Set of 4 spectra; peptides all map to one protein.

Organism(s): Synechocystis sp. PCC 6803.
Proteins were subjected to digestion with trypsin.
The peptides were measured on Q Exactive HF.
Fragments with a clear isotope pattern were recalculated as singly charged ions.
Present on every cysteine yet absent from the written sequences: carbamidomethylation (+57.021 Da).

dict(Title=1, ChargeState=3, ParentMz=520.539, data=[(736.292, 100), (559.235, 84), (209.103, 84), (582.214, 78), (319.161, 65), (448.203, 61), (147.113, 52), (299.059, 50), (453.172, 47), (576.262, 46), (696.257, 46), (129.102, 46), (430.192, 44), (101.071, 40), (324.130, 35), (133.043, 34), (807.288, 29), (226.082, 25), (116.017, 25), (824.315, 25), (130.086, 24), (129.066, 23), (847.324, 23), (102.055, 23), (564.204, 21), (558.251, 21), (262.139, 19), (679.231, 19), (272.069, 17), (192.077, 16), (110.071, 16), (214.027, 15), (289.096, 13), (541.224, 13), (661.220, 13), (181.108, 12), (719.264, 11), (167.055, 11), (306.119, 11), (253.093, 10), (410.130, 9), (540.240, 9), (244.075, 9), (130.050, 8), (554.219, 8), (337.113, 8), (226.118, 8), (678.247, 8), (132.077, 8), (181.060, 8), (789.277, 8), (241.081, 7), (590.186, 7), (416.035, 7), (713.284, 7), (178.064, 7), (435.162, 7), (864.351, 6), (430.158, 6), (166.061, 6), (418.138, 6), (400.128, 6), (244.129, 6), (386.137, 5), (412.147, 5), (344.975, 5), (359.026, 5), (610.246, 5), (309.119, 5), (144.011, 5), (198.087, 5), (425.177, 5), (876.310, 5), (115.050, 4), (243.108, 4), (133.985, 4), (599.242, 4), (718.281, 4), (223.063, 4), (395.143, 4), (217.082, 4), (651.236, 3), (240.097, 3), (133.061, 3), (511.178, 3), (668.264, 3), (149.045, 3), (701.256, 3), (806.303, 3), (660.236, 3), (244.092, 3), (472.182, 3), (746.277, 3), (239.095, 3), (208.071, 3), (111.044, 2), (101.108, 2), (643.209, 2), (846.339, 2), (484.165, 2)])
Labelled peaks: 147.113: y1 | 262.139: y2 | 319.161: y3 | 448.203: y4 | 576.262: y5 | 736.292: y6 | 864.351: y7 | 554.219: y9(2+) | 209.103: b2 | 324.130: b3 | 453.172: b4 | 582.214: b5 | 696.257: b6 | 824.315: b7 | 129.102: y1-18 | 130.086: y1-17 | 244.129: y2-18 | 430.192: y4-18 | 558.251: y5-18 | 559.235: y5-17 | 718.281: y6-18 | 719.264: y6-17 | 846.339: y7-18 | 847.324: y7-17 | 306.119: b3-18 | 435.162: b4-18 | 564.204: b5-18 | 678.247: b6-18 | 679.231: b6-17 | 806.303: b7-18 | 807.288: b7-17 | 484.165: b8-17(2+) | 181.108: a2 | 425.177: a4 | 668.264: a6 | 226.082: internal EN-18 | 243.108: internal NQ | 244.092: internal EN | 253.093: internal HD | 289.096: internal QC | 400.128: internal CQE-18 | 418.138: internal CQE | 430.158: internal QEGD | 511.178: internal HDEE | 101.071: immonium Q | 101.108: immonium K | 102.055: immonium E | 110.071: immonium H | 133.043: immonium C(cam)
Peptide: AHDEENQCQEGDK
P(correct): 99%

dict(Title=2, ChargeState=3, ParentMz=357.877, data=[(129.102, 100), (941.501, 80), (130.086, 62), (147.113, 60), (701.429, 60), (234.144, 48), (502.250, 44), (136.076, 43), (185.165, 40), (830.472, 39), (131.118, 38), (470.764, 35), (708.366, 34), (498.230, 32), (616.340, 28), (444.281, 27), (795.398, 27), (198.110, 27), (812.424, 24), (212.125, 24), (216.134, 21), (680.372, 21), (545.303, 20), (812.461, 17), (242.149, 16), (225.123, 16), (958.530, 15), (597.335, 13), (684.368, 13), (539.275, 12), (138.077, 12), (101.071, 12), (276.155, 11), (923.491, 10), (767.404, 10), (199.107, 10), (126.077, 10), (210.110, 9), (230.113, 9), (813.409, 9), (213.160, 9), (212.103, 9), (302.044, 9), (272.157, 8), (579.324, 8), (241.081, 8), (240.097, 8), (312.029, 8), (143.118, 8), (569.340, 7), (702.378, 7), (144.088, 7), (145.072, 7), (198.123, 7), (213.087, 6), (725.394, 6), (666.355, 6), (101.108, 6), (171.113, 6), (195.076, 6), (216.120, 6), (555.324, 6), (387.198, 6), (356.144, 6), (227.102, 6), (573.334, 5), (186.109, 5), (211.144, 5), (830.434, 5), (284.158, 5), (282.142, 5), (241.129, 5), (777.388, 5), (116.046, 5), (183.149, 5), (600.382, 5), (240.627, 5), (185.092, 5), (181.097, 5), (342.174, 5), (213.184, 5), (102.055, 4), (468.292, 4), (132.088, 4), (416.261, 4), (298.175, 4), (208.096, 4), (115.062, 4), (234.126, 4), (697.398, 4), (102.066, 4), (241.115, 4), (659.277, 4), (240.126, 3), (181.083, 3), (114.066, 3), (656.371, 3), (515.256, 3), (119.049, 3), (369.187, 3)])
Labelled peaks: 147.113: y1 | 234.144: y2 | 444.281: y4 | 600.382: y5 | 701.429: y6 | 830.472: y7 | 958.530: y8 | 242.149: b2 | 725.394: b6 | 129.102: y1-18 | 130.086: y1-17 | 216.134: y2-18 | 812.461: y7-18 | 941.501: y8-17 | 470.764: y8-18(2+) | 225.123: b2-17 | 708.366: b6-17 | 697.398: a6 | 298.175: internal PLS | 369.187: internal ETR-18 | 387.198: internal ETR | 468.292: internal TRPL | 515.256: internal QETR | 101.071: immonium Q | 101.108: immonium K | 102.055: immonium E
Peptide: IQETRPLSK
P(correct): 99%

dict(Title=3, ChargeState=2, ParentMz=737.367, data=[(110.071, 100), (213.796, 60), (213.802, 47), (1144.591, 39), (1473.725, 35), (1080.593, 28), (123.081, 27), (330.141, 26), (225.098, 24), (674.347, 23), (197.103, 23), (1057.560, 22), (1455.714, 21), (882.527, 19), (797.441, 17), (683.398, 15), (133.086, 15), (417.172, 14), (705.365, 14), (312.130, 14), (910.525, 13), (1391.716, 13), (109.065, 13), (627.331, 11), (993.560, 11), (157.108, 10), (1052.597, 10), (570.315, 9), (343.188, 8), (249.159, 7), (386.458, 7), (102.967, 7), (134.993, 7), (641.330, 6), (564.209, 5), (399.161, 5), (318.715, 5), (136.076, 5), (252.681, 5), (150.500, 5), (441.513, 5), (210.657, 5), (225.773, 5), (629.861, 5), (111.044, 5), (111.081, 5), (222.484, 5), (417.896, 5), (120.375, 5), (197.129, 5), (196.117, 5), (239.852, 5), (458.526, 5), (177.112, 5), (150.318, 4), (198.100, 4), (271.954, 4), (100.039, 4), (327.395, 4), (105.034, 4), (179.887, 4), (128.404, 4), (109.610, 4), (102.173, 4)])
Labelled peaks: 330.141: y3 | 417.172: y4 | 564.209: y5 | 343.188: b2 | 570.315: b4 | 683.398: b5 | 797.441: b6 | 910.525: b7 | 1057.560: b8 | 1144.591: b9 | 641.330: b10(2+) | 312.130: y3-18 | 399.161: y4-18 | 993.560: b8-64 | 1080.593: b9-64 | 882.527: a7 | 705.365: parent-64(2+) | 1473.725: parent | 110.071: immonium H
Peptide: RWQVINIM(ox)SHSS
P(correct): 99%

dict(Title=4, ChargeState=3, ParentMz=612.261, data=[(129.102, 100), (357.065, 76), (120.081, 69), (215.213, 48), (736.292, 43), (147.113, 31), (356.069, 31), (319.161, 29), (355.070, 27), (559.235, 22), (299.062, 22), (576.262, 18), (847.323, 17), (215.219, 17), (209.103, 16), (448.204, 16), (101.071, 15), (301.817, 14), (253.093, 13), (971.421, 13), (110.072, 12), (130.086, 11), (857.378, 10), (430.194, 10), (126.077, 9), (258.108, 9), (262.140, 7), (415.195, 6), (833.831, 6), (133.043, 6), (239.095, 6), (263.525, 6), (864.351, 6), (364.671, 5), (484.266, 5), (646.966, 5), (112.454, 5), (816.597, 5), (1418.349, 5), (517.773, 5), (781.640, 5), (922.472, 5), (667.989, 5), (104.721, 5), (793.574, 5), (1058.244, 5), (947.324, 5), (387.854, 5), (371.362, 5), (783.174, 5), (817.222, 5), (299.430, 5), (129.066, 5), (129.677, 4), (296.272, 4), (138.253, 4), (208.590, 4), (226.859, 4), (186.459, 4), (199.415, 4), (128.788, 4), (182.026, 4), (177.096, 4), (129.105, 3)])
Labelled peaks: 147.113: y1 | 262.140: y2 | 319.161: y3 | 448.204: y4 | 576.262: y5 | 736.292: y6 | 864.351: y7 | 484.266: b4 | 364.671: b6(2+) | 857.378: b7 | 971.421: b8 | 129.102: y1-18 | 130.086: y1-17 | 430.194: y4-18 | 559.235: y5-17 | 847.323: y7-17 | 101.071: immonium Q | 110.072: immonium H | 120.081: immonium F | 133.043: immonium C(cam)
Peptide: FKAHDEENQCQEGDK
P(correct): 99%

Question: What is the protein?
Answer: Small ribosomal subunit protein uS17 (rpsQ, P73311).

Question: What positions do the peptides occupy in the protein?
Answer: FKAHDEENQCQEGDK (42-56), AHDEENQCQEGDK (44-56), IQETRPLSK (59-67), RWQVINIMSHSS (70-81).

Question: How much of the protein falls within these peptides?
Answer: 44% (36 of 81 residues).